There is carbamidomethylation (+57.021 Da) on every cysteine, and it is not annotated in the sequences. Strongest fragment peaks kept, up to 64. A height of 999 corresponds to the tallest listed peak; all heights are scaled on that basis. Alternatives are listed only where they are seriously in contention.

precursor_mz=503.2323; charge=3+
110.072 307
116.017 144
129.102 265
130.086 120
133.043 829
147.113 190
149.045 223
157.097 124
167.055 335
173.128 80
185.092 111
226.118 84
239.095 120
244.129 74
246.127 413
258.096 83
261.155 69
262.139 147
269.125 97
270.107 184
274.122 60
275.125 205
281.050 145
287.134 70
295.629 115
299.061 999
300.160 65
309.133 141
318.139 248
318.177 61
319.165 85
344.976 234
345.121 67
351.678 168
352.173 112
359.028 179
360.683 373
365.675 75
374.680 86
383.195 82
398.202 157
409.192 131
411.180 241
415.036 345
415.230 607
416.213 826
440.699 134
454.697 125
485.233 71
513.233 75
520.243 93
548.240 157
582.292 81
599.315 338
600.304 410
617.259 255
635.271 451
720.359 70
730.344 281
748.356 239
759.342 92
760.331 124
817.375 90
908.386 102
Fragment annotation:
y1 147.11
y2 262.14
y3 319.17
y4 416.21
y6 600.30
y7 760.33
b2 274.12
b3 411.18
b4 548.24
b5 635.27
b5 2+ 318.14
b6 748.36
b6 2+ 374.68
b7 908.39
b7 2+ 454.70
y1-H2O 129.10
y1-NH3 130.09
y2-H2O 244.13
y4-H2O 398.20
y5-H2O 485.23
y6-H2O 582.29
b5-H2O 617.26
b5-H2O 2+ 309.13
b6-H2O 730.34
b6-H2O 2+ 365.68
a1 133.04
a2 246.13
a4 520.24
a6 720.36
int. PS-CO 157.10
int. PS 185.09
int. PGN[Deamidated] 270.11
int. HH 275.13
int. CPS 345.12
immonium H 110.07
Sequences that fit:
* CLHHSICPSPGN[Deamidated]K - probable, 90%
* CLHHSICPSPGNK isolated at M+1 - outside chance, 5%
PTMs: deamidation on N12; Molecular formula: C62H98N20O20S2; Calculated mass: 1506.6708 Da; Intensity explained: 57%; Bond coverage: 10 of 12; Neutral mass: 1506.675 Da; Order not fixed by the main ion series: C1-L2, P8-S9

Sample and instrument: Organism(s): Homo sapiens. The sample: material: ejaculated spermatozoa. The proteins were cleaved with trypsin. Fragmentation mode: HCD.